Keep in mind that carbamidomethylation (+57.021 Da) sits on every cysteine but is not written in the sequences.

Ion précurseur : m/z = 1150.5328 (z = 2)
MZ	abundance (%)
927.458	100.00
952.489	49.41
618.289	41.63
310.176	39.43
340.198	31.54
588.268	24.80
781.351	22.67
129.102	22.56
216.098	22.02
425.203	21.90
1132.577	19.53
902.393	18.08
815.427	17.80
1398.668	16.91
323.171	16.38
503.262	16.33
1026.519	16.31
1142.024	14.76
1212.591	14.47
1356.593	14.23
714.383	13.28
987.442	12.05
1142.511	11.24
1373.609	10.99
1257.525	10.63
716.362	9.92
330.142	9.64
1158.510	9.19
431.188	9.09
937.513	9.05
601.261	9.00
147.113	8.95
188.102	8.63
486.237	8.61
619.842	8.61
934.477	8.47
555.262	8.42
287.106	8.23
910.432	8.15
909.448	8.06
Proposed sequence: NTNTGGKNDWGEVPNKYDYK
Conf.: very strong
Molecular formula: C100H146N28O35
Calculated mass: 2299.0505 Da
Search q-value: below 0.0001
Observed mass: 2299.051 Da
Order not shown by the fragments: N1-T2, G5-D9, G11-E12, P14-N15
Interpreted peaks: y1-18 = 129.102 | y1 = 147.113 | a2 = 188.102 | b2 = 216.098 | y2 = 310.176 | b3 = 330.142 | int PNK = 340.198 | y3 = 425.203 | b4 = 431.188 | int PNKY = 503.262 | y4 = 588.268 | int PNKYD = 618.289 | y5 = 716.362 | int PNKYDY = 781.351 | b9 = 902.393 | y7-18 = 909.448 | y7-17 = 910.432 | y7 = 927.458 | b18-17^2 = 987.442 | y8 = 1026.519 | prec-17^2 = 1142.024 | y10 = 1212.591 | b13-17 = 1356.593 | b13 = 1373.609 | y11 = 1398.668

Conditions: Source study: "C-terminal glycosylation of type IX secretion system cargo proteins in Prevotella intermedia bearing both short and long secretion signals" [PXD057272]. The biological source of the sample is Prevotella intermedia ATCC 25611 = DSM 20706. Recorded for this sample: strain: ATCC 25611; medium: brain-heart infusion and tryptic soy broth with hemin, vitamin K and cysteine; time: 24 h growth. Proteolysis: trypsin. These spectra were measured on Orbitrap Fusion Lumos.